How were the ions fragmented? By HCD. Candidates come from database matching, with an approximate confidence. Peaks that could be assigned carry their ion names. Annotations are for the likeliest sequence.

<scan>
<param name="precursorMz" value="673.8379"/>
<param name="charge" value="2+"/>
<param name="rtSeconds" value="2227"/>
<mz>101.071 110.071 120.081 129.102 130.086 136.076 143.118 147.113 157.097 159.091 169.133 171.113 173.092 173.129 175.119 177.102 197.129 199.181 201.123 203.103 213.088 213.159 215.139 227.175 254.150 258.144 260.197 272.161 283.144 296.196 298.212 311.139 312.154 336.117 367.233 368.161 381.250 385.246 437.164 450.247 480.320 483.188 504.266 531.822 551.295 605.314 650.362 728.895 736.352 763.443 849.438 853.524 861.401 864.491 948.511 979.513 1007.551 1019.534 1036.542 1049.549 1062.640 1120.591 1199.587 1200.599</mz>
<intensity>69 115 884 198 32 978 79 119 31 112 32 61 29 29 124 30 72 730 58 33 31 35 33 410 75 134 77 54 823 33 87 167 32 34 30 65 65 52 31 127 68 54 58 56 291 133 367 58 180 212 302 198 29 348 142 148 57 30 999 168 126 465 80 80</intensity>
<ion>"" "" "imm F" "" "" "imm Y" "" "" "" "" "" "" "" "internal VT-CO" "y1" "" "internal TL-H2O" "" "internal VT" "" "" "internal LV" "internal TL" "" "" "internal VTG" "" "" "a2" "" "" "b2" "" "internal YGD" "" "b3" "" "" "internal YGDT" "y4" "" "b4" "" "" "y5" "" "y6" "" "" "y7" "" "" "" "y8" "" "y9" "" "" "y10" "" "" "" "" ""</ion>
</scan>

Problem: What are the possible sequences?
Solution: FYGDTLVTGFAR
Reliability: secure

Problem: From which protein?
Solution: Methylcrotonoyl-CoA carboxylase beta chain, mitochondrial (MCCC2, Q9HCC0), residues 350 to 361.